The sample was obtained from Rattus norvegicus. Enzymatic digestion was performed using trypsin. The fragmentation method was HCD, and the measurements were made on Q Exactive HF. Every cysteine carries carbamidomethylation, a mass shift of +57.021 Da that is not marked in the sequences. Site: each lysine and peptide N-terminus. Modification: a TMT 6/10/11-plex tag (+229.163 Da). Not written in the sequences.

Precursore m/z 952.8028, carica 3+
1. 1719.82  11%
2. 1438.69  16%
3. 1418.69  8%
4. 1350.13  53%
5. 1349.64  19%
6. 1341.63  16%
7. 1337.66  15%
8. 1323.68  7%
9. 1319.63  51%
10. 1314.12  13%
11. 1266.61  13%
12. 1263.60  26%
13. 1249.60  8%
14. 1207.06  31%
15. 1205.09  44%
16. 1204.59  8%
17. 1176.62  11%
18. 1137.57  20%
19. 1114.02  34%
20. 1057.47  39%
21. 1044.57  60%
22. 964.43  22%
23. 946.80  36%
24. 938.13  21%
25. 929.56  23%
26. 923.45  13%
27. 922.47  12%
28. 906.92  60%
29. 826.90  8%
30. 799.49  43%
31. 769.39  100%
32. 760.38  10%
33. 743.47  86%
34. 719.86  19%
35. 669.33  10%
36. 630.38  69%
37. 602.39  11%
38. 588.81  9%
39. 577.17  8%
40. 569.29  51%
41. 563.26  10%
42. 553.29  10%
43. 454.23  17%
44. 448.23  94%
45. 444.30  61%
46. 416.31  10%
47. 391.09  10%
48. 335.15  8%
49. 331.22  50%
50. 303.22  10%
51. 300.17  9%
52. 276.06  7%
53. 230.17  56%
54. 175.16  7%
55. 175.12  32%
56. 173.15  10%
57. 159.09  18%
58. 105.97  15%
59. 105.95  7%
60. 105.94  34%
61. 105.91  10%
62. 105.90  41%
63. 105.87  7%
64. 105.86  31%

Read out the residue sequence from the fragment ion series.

The neutral mass is 2855.387 Da for the 3+ precursor at m/z 952.8028.

We read the y series from the C-terminus, starting from water plus a proton (19.018):
y1 175.12: +156.10 = R
y2 335.15: +160.03 = C(+57.02)
y3 448.23: +113.08 = L/I
y4 563.26: +115.03 = D
y(n) 1137.57: +574.31 = an unread stretch
y(n) 1266.61: +129.04 = E
y(n) 1337.66: +71.05 = A
y(n) 1438.69: +101.03 = T
Interval from the last y ion to the full peptide (MH+): 1417.70 = an unread stretch

b series | from N-terminus | start H+ (1.007):
b1 331.22: +330.21 = T with the terminal +229.16
b2 444.30: +113.08 = L/I
b3 630.38: +186.08 = W
b4 743.47: +113.09 = L/I
b5 929.56: +186.09 = W
b6 1044.57: +115.01 = D
b7 1204.59: +160.02 = C(+57.02)
b8 1319.63: +115.04 = D
b9 1418.69: +99.06 = V
b(n) 1719.82: +301.13 = an unread stretch

So far the sequence reads TLWLWDCDVTAE<gap 574.31>DLCR, with masses in place of the unread parts. Leu and Ile weigh the same, so both are written L.

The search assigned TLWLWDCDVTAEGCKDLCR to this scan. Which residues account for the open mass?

- GC[Carbamidomethyl]K[TMT6plex]: calculated 574.310, observed 574.31
Peptide mass: 2855.381 Da (calculated).

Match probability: 99%
Fragment matches:
ion	m/z
y1	175.12
y2	335.15
y3	448.23
y4	563.26
y7	1137.57
y7^2	569.29
y8	1266.61
y9	1337.66
y9^2	669.33
y10	1438.69
y10^2	719.86
y11^2	769.39
y12^2	826.90
y13^2	906.92
y14^2	964.43
y15^2	1057.47
y16^2	1114.02
y17^2	1207.06
y18^2	1263.60
b1	331.22
b2	444.30
b3	630.38
b4	743.47
b5	929.56
b6	1044.57
b7	1204.59
b8	1319.63
b9	1418.69
b12	1719.82
b16^2	1205.09
b18^2	1341.63
y8-NH3	1249.60
y11-H2O^2	760.38
a1	303.22
a2	416.31
a3	602.39
p-H2O^3	946.80
internal DC	276.06
internal LW	300.17
internal DCD	391.09
internal WDCD	577.17
imm(W)	159.09
cleaved tag	230.17